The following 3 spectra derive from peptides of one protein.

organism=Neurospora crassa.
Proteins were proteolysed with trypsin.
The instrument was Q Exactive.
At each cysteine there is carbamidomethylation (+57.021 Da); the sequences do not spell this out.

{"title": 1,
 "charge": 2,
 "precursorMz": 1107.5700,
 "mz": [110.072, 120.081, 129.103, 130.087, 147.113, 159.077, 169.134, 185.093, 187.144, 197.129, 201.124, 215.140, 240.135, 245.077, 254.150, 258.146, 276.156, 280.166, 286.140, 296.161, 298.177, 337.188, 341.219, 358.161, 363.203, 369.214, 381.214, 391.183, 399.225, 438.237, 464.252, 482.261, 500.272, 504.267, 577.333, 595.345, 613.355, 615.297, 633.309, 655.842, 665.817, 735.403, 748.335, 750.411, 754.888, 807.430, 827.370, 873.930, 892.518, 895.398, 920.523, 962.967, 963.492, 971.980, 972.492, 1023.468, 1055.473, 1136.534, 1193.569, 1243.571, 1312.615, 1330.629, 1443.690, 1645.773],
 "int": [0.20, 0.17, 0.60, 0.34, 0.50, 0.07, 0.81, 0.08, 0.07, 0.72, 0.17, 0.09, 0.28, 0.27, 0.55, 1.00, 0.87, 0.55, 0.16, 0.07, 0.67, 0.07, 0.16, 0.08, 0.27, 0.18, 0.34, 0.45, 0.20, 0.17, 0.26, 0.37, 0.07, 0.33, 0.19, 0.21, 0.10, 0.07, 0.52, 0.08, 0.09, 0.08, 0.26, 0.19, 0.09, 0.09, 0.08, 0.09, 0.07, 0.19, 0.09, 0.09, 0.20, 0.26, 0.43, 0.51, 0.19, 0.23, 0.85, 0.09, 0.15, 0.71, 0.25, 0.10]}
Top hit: ASIPVTTTLHGLGAFDELDEK
Certainty: 99%
Other contenders: -
Annotated peaks: 110.072 = imm H | 120.081 = imm F | 129.103 = y1-H2O | 130.087 = y1-NH3 | 147.113 = y1 | 159.077 = b2 | 169.134 = internal-PV-CO | 187.144 = internal-TL-CO | 197.129 = internal-PV | 201.124 = internal-SI | 215.140 = internal-TL | 245.077 = internal-DE | 254.150 = b3-H2O | 258.146 = y2-H2O | 276.156 = y2 | 280.166 = internal-SIP-H2O | 298.177 = internal-SIP | 341.219 = a4 | 358.161 = internal-DEL | 369.214 = b4 | 391.183 = y3 | 399.225 = internal-PVTT | 500.272 = internal-PVTTT | 504.267 = y4 | 613.355 = internal-PVTTTL | 615.297 = y5-H2O | 633.309 = y5 | 665.817 = y12++ | 748.335 = y6 | 873.930 = y16++ | 895.398 = y7 | 1023.468 = y9 | 1193.569 = y11 | 1312.615 = y12-H2O | 1330.629 = y12

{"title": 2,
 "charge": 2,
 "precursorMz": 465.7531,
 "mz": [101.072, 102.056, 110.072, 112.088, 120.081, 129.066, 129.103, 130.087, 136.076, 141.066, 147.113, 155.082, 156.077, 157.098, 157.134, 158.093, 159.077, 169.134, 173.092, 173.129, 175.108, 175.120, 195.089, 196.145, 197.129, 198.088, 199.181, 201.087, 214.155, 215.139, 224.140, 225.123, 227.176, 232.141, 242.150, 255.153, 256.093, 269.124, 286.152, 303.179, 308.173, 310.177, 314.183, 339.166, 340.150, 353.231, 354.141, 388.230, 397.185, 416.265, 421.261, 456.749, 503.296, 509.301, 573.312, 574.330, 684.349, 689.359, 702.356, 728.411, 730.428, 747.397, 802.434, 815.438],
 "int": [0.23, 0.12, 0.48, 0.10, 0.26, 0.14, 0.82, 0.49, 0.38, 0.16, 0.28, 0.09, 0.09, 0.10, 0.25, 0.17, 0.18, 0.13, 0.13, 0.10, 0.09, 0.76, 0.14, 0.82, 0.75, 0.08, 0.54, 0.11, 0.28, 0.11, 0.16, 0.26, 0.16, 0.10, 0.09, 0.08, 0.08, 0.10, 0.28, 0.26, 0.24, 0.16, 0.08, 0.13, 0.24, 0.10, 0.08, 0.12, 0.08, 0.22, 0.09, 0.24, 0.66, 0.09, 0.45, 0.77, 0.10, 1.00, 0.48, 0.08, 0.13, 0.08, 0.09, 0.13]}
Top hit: QLDASIQR
Certainty: 99%
Other contenders: -
Annotated peaks: 101.072 = a1 | 112.088 = imm R-NH3 | 158.093 = y1-NH3 | 175.120 = y1 | 214.155 = a2 | 224.140 = b2-H2O | 225.123 = b2-NH3 | 242.150 = b2 | 286.152 = y2-NH3 | 303.179 = y2 | 339.166 = b3-H2O | 340.150 = b3-NH3 | 416.265 = y3 | 456.749 = parent-H2O++ | 503.296 = y4 | 574.330 = y5 | 689.359 = y6 | 802.434 = y7

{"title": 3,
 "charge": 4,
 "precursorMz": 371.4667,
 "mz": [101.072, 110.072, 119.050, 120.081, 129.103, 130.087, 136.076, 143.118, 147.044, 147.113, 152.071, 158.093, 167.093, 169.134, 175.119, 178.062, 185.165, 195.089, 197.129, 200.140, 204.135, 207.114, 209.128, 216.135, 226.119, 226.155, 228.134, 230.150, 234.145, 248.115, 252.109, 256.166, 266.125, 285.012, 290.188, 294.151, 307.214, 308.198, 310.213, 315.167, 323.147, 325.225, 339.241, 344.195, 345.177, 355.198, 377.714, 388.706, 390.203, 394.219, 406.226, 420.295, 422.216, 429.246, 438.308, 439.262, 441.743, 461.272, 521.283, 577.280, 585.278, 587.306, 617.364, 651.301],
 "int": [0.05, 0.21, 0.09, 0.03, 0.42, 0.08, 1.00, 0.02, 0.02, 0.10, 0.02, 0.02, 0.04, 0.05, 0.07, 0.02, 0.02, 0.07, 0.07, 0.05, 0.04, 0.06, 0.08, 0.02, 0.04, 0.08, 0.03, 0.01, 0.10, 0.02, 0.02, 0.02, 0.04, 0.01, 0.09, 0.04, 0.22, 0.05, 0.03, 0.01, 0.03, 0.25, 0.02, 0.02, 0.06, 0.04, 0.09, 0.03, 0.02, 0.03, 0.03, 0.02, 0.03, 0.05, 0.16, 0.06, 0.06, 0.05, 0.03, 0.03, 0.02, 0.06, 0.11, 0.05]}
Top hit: KPVIYAGHGVVQSK
Certainty: 99%
Other contenders: -
Annotated peaks: 101.072 = imm Q | 110.072 = imm H | 129.103 = y1-H2O | 130.087 = y1-NH3 | 136.076 = imm Y | 147.113 = y1 | 167.093 = internal-GH-CO | 169.134 = internal-PV-CO | 195.089 = internal-GH | 197.129 = internal-PV | 200.140 = internal-VQ-CO | 209.128 = b2-NH3 | 216.135 = y2-H2O | 226.155 = b2 | 228.134 = internal-VQ | 234.145 = y2 | 252.109 = internal-GHG | 256.166 = internal-GVV | 266.125 = internal-AGH | 307.214 = b3-H2O | 308.198 = b3-NH3 | 310.213 = internal-PVI | 315.167 = internal-VQS | 323.147 = internal-AGHG | 325.225 = b3 | 344.195 = y3-H2O | 345.177 = y3-NH3 | 377.714 = y7++ | 406.226 = y8++ | 420.295 = b4-H2O | 438.308 = b4 | 441.743 = y9++ | 461.272 = y4 | 617.364 = y6

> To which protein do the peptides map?
Acetolactate synthase (NCU07982, V5INN6).

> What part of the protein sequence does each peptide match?
QLDASIQR (281-288), KPVIYAGHGVVQSK (298-311), ASIPVTTTLHGLGAFDELDEK (324-344).

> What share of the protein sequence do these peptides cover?
Of the 689 residues in the protein, the peptides cover 43, or 6%.